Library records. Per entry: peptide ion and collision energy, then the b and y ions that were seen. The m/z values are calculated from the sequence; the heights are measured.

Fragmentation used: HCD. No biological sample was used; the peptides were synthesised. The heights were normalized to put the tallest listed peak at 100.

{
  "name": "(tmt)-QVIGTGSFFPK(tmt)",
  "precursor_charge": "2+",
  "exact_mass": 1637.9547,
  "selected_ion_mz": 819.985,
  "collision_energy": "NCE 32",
  "mzs": [358.229, 376.276, 457.297, 473.328, 570.381, 620.397, 627.403, 728.450, 767.465, 785.472, 854.497, 872.504, 911.519, 1012.567, 1019.572, 1069.588, 1166.641, 1182.672, 1263.693, 1281.740],
  "intensities": [47, 19, 52, 100, 34, 19, 13, 13, 8, 7, 8, 13, 14, 8, 19, 34, 30, 23, 4, 16],
  "label": ["b1", "y1", "b2", "y2", "b3", "y3", "b4", "b5", "y4", "b6", "y5", "b7", "y6", "y7", "b8", "y8", "b9", "y9", "b10", "y10"]
}

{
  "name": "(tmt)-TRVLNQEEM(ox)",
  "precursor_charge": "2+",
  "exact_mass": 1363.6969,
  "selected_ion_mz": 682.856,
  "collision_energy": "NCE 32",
  "mzs": [166.053, 295.096, 331.218, 350.239, 407.261, 471.290, 487.319, 535.811, 600.333, 699.471, 779.324, 813.514, 941.573, 1070.616, 1199.658],
  "intensities": [26, 5, 3, 3, 8, 17, 6, 60, 100, 9, 2, 12, 10, 17, 12],
  "label": ["y1", "y2", "b1", "b4++", "b5++", "b6++", "b2", "b7++", "b8++", "b4", "y6", "b5", "b6", "b7", "b8"]
}

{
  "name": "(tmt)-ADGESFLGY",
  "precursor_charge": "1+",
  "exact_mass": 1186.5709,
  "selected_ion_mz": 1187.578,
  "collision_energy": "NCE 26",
  "mzs": [301.207, 416.234, 473.256, 602.298, 689.330, 836.399, 887.378, 949.483, 1006.504],
  "intensities": [8, 45, 3, 31, 27, 65, 1, 100, 44],
  "label": ["b1", "b2", "b3", "b4", "b5", "b6", "y8", "b7", "b8"]
}